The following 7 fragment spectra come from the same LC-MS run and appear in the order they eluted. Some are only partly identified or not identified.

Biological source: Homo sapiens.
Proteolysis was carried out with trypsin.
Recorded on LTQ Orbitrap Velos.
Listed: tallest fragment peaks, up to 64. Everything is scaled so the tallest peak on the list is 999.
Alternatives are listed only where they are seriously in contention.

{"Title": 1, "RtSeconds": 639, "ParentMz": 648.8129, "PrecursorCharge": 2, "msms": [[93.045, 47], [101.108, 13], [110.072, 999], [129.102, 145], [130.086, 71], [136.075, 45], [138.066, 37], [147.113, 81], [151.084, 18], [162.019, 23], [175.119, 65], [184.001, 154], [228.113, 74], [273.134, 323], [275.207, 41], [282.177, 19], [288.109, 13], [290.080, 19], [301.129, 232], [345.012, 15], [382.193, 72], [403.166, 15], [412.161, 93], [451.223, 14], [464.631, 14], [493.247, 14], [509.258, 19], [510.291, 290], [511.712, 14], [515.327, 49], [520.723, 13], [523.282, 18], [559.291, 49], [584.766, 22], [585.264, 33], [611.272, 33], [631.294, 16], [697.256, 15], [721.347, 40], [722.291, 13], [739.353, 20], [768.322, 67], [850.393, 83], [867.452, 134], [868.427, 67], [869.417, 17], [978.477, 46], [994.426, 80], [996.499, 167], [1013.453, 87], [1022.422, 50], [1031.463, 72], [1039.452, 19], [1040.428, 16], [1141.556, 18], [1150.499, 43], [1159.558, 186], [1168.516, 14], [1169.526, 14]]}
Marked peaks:
147.113: y1
275.207: y2
523.282: y4
867.452: y8
996.499: y9
1159.558: y10
301.129: b2
1022.422: b9
511.712: b9(2+)
129.102: y1-H2O
130.086: y1-NH3
978.477: y9-H2O
1141.556: y10-H2O
412.161: b3-H2O
273.134: a2
994.426: a9
101.108: imm(K)
110.072: imm(H)
136.075: imm(Y)
Possible sequences:
  HYEGSTVPEKK with a sodium ion in place of a proton (+21.982 Da); the site is not settled | 90%

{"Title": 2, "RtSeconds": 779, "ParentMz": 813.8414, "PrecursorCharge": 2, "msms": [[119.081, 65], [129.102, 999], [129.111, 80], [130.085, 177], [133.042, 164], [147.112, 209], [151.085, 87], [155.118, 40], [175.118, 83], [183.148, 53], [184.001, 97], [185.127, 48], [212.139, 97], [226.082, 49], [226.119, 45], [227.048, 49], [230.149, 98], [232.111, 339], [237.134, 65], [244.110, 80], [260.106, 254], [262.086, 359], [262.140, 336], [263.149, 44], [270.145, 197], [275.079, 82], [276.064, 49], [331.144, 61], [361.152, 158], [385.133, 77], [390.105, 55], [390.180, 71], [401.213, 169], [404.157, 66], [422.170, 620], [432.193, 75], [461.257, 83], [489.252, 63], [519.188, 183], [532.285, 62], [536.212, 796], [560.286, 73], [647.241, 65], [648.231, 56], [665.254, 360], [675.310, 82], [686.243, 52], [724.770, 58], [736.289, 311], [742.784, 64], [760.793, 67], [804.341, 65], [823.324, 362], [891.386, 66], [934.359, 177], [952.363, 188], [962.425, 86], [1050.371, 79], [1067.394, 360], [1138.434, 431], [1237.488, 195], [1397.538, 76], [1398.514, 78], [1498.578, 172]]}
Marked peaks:
147.112: y1
262.140: y2
422.170: y3
536.212: y4
665.254: y5
736.289: y6
823.324: y7
952.363: y8
1067.394: y9
1138.434: y10
1237.488: y11
1397.538: y12
1498.578: y13
230.149: b2
390.180: b3
489.252: b4
560.286: b5
675.310: b6
891.386: b8
962.425: b9
129.102: y1-H2O
130.085: y1-NH3
404.157: y3-H2O
519.188: y4-NH3
647.241: y5-H2O
648.231: y5-NH3
934.359: y8-H2O
1050.371: y9-NH3
212.139: b2-H2O
461.257: a4
232.111: internal C(cam)V-CO
260.106: internal C(cam)V
262.086: internal TC(cam)
275.079: internal NC(cam)
276.064: internal C(cam)D
331.144: internal C(cam)VA
361.152: internal TC(cam)V
390.105: internal NC(cam)D
432.193: internal TC(cam)VA
133.042: imm(C(cam))
Possible sequences:
  KTC(cam)VADESAENC(cam)DK | 99%
Explained intensity: 83%; Cleavages seen: 13 of 13; Residues the ladder does not order: none

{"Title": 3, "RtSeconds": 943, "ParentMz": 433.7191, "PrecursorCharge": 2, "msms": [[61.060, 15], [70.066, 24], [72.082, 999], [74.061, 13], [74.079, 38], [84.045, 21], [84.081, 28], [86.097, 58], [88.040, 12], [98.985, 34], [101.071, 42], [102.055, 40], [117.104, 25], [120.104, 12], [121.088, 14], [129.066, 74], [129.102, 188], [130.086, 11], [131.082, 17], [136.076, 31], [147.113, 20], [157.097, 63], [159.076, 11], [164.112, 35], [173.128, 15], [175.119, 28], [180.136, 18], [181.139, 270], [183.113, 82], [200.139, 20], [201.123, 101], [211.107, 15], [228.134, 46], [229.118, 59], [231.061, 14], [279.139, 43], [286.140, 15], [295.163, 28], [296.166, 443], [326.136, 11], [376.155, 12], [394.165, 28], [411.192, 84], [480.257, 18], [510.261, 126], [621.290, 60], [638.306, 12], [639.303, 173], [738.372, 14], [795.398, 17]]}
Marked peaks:
181.139: y1
510.261: y4
639.303: y5
738.372: y6
228.134: b2
164.112: y1-NH3
621.290: y5-H2O
211.107: b2-NH3
101.071: a1
200.139: a2
201.123: internal VE-CO
229.118: internal VE
72.082: imm(V)
84.045: imm(E-H2O)
102.055: imm(E)
Possible sequences:
  QVEEAER(+6) | 98%
Explained intensity: 57%; Cleavages seen: 4 of 6; Residues the ladder does not order: E4-E6

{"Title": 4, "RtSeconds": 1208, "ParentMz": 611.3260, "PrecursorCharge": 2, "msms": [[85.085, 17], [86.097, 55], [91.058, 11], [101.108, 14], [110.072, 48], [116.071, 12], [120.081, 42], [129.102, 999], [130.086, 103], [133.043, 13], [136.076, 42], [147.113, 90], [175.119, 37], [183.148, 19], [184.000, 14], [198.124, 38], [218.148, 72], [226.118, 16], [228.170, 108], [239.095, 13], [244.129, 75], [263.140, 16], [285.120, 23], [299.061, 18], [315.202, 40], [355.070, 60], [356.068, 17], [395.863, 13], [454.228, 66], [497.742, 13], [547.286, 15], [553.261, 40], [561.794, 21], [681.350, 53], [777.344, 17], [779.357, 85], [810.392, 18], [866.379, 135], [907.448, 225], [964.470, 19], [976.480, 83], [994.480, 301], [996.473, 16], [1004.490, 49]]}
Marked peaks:
147.113: y1
218.148: y2
681.350: y6
810.392: y7
907.448: y8
454.228: y8(2+)
994.480: y9
497.742: y9(2+)
561.794: y10(2+)
228.170: b2
315.202: b3
1004.490: b9
129.102: y1-H2O
130.086: y1-NH3
976.480: y9-H2O
86.097: imm(L/I)
101.108: imm(K)
Possible sequences:
  VKSPELQAEAK with a sodium ion in place of a proton (+21.982 Da) (unlocalised) | 90%

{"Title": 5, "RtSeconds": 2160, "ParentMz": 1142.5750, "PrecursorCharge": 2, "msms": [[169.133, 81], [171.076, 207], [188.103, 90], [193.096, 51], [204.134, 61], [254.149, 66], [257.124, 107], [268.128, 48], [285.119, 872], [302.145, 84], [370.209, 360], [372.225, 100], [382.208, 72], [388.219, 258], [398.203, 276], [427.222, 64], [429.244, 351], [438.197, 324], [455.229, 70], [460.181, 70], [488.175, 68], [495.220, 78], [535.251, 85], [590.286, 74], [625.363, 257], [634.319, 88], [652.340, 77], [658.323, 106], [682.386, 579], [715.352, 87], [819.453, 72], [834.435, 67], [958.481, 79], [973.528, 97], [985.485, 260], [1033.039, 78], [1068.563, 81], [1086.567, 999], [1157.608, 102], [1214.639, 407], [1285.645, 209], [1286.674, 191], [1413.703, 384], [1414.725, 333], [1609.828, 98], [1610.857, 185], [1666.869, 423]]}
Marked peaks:
204.134: y2
372.225: y4
429.244: y5
625.363: y7
682.386: y8
819.453: y9
973.528: y11
1086.567: y12
1157.608: y13
1214.639: y14
1285.645: y15
1413.703: y17
1609.828: y19
1666.869: y20
488.175: b5-NH3
193.096: a2
171.076: internal P(ox)G
254.149: internal GPV
257.124: internal GAAG
268.128: internal P(ox)GP
285.119: internal P(ox)GN
382.208: internal NIGP
398.203: internal P(ox)GNI
Possible sequences:
  GYP(ox)GNIGPVGAAGAP(ox)GPHGPVGPAGK | 65%

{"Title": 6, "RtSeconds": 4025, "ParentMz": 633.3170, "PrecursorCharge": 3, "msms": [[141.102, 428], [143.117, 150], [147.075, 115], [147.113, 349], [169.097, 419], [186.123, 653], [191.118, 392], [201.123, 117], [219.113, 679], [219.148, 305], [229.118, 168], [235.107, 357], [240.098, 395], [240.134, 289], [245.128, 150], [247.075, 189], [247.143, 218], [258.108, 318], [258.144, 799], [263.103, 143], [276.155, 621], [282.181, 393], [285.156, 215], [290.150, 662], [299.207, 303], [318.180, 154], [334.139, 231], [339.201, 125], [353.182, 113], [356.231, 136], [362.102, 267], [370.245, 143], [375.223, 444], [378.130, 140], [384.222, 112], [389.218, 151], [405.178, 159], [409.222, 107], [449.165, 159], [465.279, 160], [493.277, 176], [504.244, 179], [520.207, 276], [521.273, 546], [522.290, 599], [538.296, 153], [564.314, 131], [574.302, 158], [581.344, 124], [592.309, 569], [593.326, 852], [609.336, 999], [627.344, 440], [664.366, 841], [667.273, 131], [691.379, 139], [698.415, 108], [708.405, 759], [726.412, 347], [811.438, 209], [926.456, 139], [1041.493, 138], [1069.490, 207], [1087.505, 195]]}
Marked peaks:
147.113: y1
276.155: y2
375.223: y3
522.290: y4
593.326: y5
664.366: y6
811.438: y7
926.456: y8
1041.493: y9
258.108: b2
627.344: b5
726.412: b6
1087.505: b9
258.144: y2-H2O
240.098: b2-H2O
353.182: b3-H2O
538.296: b4-H2O
609.336: b5-H2O
708.405: b6-H2O
1069.490: b9-H2O
698.415: a6
191.118: internal FA-CO
201.123: internal VE-CO
219.113: internal FA
219.148: internal FV-CO
229.118: internal VE
235.107: internal DF-CO
247.075: internal MD
247.143: internal FV
263.103: internal DF
290.150: internal FAA
299.207: internal LK(cam)
318.180: internal AFV
334.139: internal DFA
356.231: internal K(cam)AV
362.102: internal MDD
370.245: internal LK(cam)A
378.130: internal DDF
389.218: internal AAFV
405.178: internal DFAA
449.165: internal DDFA
Possible sequences:
  EQLK(cam)AVMDDFAAFVEK | 75%

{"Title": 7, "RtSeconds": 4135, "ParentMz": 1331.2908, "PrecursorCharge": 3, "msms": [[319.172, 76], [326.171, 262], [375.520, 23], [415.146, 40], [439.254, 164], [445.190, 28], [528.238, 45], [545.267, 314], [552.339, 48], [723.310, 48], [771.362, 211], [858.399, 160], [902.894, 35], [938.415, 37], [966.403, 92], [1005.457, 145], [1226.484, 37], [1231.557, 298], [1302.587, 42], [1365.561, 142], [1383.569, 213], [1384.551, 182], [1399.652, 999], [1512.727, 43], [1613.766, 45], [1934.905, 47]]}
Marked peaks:
319.172: y3
545.267: y5
771.362: y7
858.399: y8
1005.457: y9
1231.557: y11
1302.587: y12
1399.652: y13
1512.727: y14
1613.766: y15
723.310: b6
966.403: b8
1383.569: b13
1934.905: b18
528.238: y5-NH3
1365.561: b13-H2O
902.894: b17-NH3(2+)
938.415: a8
326.171: internal PVE
439.254: internal PVEL
445.190: internal LSDE
552.339: internal PVELI
Possible sequences:
  LHDNQN(deam)GWSGDSAPVELILSDETLPAPEFSPEPESGR | 75%
  LHDN(deam)QNGWSGDSAPVELILSDETLPAPEFSPEPESGR | 10%
Same sequence; the site is what is uncertain.